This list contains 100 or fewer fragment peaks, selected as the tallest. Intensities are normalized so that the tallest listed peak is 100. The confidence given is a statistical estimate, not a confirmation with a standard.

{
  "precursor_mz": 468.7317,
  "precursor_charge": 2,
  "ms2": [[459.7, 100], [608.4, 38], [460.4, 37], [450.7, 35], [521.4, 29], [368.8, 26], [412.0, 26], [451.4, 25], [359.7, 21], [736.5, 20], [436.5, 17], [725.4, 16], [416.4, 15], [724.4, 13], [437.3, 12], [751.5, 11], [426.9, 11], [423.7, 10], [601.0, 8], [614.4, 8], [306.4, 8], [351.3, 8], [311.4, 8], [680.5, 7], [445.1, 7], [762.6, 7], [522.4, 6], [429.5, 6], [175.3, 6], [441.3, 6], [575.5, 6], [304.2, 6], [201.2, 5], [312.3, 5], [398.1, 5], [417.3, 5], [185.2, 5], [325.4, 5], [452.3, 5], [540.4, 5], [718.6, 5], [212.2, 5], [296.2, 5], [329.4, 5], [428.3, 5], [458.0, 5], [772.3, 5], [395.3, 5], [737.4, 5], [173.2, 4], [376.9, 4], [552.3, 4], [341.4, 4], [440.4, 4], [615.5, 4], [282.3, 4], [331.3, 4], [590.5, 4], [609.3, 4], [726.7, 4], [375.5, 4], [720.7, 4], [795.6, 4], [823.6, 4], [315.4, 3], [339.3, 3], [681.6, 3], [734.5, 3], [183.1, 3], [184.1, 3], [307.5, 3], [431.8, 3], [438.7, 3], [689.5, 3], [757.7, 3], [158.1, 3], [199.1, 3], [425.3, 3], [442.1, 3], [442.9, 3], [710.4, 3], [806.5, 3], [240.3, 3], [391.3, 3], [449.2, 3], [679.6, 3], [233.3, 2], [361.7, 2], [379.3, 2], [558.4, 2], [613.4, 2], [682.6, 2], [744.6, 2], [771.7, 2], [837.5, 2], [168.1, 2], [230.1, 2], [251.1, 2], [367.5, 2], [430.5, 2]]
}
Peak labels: a2 (173.2) | y1 (175.3) | y2 (306.4) | y7^2 (368.8) | b4 (416.4) | b4 isotope (417.3) | prec-H2O^2 (459.7) | y5 (521.4) | y5 isotope (522.4) | y6 (608.4) | y6 isotope (609.3) | b7-H2O (613.4) | b7-NH3 (614.4) | b7-NH3 isotope (615.5) | y7 (736.5) | y7 isotope (737.4) | y8-NH3 (806.5) | y8 (823.6)
Possible identities: {"LSQSGSAMR": "99%"}
PTMs: none
Formula: C36H65N13O14S
Intensity explained: 36%
Precursor neutral mass: 935.449 Da
Order not fixed by the main ion series: G5-A7

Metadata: Organisms in this study: Bathymodiolus thermophilus and Bathymodiolus azoricus. Sample details: material: gill tissue. The digestion used trypsin. Fragments were measured at unit resolution, so match them within 0.5 m/z.